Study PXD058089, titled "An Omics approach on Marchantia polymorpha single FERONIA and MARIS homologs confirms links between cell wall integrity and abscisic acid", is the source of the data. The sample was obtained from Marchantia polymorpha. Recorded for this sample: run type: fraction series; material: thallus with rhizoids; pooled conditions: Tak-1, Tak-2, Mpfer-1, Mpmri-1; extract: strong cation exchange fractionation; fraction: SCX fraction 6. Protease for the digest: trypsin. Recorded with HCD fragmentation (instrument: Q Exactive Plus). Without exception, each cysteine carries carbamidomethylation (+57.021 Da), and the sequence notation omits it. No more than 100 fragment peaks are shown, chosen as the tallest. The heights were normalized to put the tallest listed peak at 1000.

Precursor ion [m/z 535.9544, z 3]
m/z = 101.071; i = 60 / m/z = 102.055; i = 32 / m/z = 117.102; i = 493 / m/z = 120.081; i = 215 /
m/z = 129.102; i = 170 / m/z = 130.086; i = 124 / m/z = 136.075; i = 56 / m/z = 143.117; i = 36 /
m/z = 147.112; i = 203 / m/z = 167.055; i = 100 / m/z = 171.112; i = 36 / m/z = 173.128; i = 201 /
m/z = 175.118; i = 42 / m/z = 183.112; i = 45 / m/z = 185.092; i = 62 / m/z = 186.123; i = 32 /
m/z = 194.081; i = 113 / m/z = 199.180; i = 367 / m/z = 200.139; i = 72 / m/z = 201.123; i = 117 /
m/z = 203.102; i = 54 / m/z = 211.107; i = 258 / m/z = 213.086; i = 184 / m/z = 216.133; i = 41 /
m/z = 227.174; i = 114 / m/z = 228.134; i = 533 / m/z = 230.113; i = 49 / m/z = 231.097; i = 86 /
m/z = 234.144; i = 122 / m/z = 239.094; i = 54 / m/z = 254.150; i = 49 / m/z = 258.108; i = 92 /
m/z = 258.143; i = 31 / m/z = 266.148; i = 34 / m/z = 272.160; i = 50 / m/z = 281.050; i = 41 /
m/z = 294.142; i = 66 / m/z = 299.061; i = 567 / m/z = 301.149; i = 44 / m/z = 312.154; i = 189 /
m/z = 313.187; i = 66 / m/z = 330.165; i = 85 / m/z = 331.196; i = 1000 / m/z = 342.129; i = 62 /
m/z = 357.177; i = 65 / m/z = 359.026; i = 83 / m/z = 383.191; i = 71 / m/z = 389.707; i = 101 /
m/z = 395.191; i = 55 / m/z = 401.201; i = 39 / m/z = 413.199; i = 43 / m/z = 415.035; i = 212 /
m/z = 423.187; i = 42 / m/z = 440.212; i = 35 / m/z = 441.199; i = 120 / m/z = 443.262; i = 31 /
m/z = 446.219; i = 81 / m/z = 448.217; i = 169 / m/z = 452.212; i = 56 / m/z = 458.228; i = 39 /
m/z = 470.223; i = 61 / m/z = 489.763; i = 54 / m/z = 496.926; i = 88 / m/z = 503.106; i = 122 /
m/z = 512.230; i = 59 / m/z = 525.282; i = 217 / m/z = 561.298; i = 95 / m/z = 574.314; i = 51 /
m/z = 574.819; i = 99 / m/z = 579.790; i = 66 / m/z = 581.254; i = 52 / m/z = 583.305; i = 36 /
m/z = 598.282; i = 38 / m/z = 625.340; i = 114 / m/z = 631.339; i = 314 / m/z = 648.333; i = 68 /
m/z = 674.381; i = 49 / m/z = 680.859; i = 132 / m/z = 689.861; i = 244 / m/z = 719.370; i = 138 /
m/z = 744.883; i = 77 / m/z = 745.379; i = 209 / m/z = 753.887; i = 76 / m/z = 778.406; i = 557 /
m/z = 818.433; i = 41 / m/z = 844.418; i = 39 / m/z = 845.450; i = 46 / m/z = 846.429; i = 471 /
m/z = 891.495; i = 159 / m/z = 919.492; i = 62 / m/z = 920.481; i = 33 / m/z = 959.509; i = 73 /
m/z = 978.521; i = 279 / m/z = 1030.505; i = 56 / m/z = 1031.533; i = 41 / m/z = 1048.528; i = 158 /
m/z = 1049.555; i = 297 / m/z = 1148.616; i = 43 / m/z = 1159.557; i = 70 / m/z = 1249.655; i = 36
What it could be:
#1 VQETVASIFGKDPSK [secure]
Modified residues: none
Molecular formula: C71H116N18O24
Calculated monoisotopic mass: 1604.8410 Da
Protein: Uncharacterized protein (AXG93_1962s1700, A0A176WF98)
Taxon: Marchantia polymorpha
Observed mass: 1604.841 Da
Explained peaks: 101.071 is immonium Q | 102.055 is immonium E | 120.081 is immonium F | 129.102 is y1-H2O | 130.086 is y1-NH3 | 143.117 is internal VA-CO | 147.112 is y1 | 171.112 is internal VA | 173.128 is internal TV-CO | 183.112 is internal TV-H2O | 185.092 is internal PS | 186.123 is internal GK | 200.139 is a2 | 201.123 is internal TV | 203.102 is internal ET-CO | 211.107 is b2-NH3 | 213.086 is internal DP | 216.133 is y2-H2O | 228.134 is b2 | 230.113 is internal QE-CO | 231.097 is internal ET | 234.144 is y2 | 254.150 is internal TVA-H2O | 258.108 is internal QE | 258.143 is internal VAS | 272.160 is internal TVA | 301.149 is internal GKD | 312.154 is internal ETV-H2O | 313.187 is y3-H2O | 330.165 is internal ETV | 331.196 is y3 | 357.177 is b3 | 389.707 is y7(2+) | 401.201 is internal ETVA | 440.212 is b4-H2O | 441.199 is b4-NH3 | 446.219 is y4 | 448.217 is internal FGKD | 458.228 is b4 | 489.763 is y9(2+) | 525.282 is y10(2+) | 574.314 is y5 | 574.819 is y11(2+) | 625.340 is y12(2+) | 631.339 is y6 | 680.859 is y13-H2O(2+) | 689.861 is y13(2+) | 744.883 is y14-H2O(2+) | 745.379 is y14-NH3(2+) | 753.887 is y14(2+) | 778.406 is y7 | 891.495 is y8 | 978.521 is y9 | 1049.555 is y10 | 1148.616 is y11